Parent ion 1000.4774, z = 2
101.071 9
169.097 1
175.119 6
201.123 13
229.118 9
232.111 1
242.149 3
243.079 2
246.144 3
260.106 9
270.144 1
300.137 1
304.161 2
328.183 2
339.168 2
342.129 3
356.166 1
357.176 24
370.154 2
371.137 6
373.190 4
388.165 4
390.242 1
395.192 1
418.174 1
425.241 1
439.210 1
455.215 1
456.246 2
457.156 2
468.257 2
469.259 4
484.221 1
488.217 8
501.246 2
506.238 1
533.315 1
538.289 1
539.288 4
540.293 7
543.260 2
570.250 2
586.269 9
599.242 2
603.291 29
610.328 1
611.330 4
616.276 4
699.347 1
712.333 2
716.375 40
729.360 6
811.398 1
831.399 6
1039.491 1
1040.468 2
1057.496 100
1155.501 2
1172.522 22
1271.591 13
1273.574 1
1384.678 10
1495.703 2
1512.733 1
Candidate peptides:
* DLQMQLVDPEDIPAMER: 0.99
Modified residues: none
Monoisotopic mass: 1998.9391 Da
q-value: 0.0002
Neutral mass: 1998.940 Da
Stretches of unproven order: D1-L2, P9-E10, A14-M15
Ion assignments:
imm. Q 101.07
int. PA 169.10
y1 175.12
a2 201.12
b2 229.12
int. QM-CO 232.11
int. LQ 242.15
int. QM 260.11
int. PAM 300.14
y2 304.16
b3-H2O 339.17
int. DPE 342.13
b3 357.18
int. LQM 373.19
int. QMQ 388.17
y3-NH3 418.17
int. LVDP 425.24
int. PEDI 455.22
int. QLVD 456.25
int. DPED 457.16
b4 488.22
int. LQMQ 501.25
y4 506.24
y5-NH3 586.27
b5-NH3 599.24
y5 603.29
b5 616.28
y6-NH3 699.35
b6-NH3 712.33
y6 716.38
b6 729.36
b7-NH3 811.40
y7 831.40
y9-H2O 1039.49
y9-NH3 1040.47
y9 1057.50
y10-NH3 1155.50
y10 1172.52
y11 1271.59
y12 1384.68
y13-NH3 1495.70
y13 1512.73

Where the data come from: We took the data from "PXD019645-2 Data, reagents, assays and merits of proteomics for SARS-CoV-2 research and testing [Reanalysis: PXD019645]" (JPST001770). Digestion enzyme: trypsin. For these measurements the instrument was Orbitrap Fusion Lumos.